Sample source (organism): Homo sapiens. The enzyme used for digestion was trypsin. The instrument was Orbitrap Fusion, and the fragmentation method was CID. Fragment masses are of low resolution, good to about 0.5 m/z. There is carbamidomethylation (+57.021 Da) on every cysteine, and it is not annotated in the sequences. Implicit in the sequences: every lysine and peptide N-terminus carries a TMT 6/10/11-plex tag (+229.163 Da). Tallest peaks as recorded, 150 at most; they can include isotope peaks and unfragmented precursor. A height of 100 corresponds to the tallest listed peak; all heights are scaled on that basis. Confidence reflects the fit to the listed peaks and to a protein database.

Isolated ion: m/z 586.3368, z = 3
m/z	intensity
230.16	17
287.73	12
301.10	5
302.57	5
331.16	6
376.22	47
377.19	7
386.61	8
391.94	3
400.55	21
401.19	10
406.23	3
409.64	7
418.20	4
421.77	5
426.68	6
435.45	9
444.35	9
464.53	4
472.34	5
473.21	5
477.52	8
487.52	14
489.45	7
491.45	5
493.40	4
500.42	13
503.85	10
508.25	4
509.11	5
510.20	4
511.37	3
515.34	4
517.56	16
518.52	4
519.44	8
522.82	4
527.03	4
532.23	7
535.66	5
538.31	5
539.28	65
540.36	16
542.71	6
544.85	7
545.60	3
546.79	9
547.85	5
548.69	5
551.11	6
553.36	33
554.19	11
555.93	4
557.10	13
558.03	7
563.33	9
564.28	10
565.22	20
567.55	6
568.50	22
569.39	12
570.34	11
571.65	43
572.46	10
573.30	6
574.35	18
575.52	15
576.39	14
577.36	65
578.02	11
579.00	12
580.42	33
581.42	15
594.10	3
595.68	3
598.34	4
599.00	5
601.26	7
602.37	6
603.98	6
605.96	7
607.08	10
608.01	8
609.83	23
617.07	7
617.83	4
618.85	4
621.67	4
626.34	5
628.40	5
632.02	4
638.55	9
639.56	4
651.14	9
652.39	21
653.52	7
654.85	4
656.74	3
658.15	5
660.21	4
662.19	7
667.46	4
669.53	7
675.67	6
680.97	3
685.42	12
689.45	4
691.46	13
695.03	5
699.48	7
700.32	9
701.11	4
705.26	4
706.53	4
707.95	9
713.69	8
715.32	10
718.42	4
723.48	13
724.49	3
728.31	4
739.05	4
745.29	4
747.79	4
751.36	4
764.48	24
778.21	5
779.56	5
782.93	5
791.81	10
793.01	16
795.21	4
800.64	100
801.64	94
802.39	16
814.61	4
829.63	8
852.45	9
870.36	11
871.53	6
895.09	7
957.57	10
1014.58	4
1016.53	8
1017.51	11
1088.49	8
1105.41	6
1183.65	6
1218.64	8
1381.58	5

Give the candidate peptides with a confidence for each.
  TSRPESFAIYK | 99%

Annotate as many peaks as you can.
  287.73 b3^2
  331.16 b1
  376.22 y1
  377.19 y1 13C
  401.19 b5^2 or b2-NH3
  418.20 b2
  444.35 b6^2
  539.28 y2
  540.36 y2 13C
  553.36 b8^2
  574.35 b3
  580.42 parent-H2O^3
  609.83 b9^2
  652.39 y3
  653.52 y3 13C
  691.46 b10^2
  723.48 y4
  724.49 y4 13C
  957.57 y6
  1017.51 b7-NH3
  1183.65 y8
  1218.64 b9

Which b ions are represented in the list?
b1, b2, b3, b6, b8, b9 and b10.

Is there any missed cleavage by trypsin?
The peptide contains none.